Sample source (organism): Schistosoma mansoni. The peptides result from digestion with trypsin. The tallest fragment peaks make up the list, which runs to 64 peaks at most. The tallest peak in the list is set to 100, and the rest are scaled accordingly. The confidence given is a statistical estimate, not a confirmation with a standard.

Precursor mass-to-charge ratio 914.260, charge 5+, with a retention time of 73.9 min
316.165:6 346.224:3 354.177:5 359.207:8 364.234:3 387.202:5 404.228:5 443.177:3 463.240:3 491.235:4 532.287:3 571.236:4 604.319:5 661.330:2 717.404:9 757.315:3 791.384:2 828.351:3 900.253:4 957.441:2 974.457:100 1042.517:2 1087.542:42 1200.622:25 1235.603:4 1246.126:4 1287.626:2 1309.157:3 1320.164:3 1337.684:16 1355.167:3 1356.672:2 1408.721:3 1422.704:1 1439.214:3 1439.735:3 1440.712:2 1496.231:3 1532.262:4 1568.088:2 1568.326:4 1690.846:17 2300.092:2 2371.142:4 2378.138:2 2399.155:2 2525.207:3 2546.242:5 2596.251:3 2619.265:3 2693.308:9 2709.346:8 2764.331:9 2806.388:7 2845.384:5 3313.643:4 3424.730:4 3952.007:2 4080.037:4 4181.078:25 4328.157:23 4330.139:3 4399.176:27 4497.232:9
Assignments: y_8 974.457, y_9 1087.542, y_38 4399.176, y_36 4181.078, y_10 1200.622, y_37 4328.157, y_15 1690.846, y_11 1337.684, b_24 2764.331, a_4 359.207, int(PAF) 316.165, int(PNAA) 354.177, y_3 404.228, b_4 387.202, int(PNAAHL) 604.319, y_35 4080.037, b_22^2+ 1235.603, int(PNAAH) 491.235, int(PSEEQ) 571.236, b_21 2371.142, y_4 532.287, int(PSEEQW) 757.315, y_12 1408.721, int(PSEE) 443.177, b_25^2+ 1439.214, int(HLI) 364.234, y_5 661.330
Possible identities: {"APAFTEAEEEREITSERPEVVVFFIPNAAHLIPSEEQWAK": "90%"}
Chemical formula: C207H312N52O65; Theoretical neutral mass: 4566.2707 Da; Matched intensity: 73%; Cleavages seen: 16 of 39; Protein match: Putative p30 dbc protein (G4VSY1); Position in protein: 308-347; Neutral mass: 4566.264 Da; Stretches of unproven order: A1-P2, E6-V21, P26-A28, P33-E35, W38-K40